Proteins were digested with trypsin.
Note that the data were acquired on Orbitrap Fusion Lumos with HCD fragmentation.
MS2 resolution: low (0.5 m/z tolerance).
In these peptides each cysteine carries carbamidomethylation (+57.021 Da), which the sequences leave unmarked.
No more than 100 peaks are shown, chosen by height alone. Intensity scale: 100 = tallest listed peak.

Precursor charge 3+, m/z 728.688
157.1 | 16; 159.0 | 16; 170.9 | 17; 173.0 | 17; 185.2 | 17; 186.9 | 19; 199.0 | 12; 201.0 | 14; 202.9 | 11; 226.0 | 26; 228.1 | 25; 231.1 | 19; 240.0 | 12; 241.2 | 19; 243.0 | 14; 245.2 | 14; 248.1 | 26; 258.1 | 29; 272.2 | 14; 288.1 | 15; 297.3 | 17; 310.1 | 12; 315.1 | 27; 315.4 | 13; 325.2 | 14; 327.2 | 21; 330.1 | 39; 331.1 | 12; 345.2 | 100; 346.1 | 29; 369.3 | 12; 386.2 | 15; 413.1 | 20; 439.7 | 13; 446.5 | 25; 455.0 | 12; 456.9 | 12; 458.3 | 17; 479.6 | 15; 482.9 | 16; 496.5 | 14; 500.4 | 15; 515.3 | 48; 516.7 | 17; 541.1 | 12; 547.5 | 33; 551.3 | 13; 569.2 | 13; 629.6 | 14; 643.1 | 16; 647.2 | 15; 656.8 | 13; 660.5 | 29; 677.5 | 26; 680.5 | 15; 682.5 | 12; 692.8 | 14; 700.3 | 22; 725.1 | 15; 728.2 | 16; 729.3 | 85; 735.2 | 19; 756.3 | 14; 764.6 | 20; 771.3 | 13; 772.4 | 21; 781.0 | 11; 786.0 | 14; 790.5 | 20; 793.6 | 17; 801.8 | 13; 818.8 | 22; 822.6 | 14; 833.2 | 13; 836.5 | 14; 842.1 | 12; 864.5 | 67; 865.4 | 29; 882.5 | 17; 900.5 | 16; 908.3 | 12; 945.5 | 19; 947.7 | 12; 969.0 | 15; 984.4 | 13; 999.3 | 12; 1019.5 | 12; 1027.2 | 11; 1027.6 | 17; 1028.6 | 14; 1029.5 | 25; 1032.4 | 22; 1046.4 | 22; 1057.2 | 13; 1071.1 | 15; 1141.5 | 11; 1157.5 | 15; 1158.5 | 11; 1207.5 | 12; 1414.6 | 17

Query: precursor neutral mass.
Taking the proton mass 1.00728 off the m/z and then multiplying by 3 gives 2183.042 Da.

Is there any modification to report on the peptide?
Negative.

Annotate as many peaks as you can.
y2 248.1, b5^2 258.1, b3 315.1, y3-H2O 327.2, y3 345.2, b4 or b9^2 386.2, y4 446.5, b5 or b11^2 515.3, y5 547.5, y6 660.5, b8 700.3, b9 or y14^2 771.3, y8 864.5, y8 isotope 865.4, b19^2 969.0, b20^2 1019.5, y9 1027.6, b11 1029.5, b12 1157.5, b12 isotope 1158.5

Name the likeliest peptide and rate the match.
DKAAEAGGAEEQYGFLTTPTK, near certain

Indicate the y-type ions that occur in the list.
y2, y3, y4, y5, y6, y8 and y9.

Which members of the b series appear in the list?
b3, b5, b8, b11, b12, b19 and b20.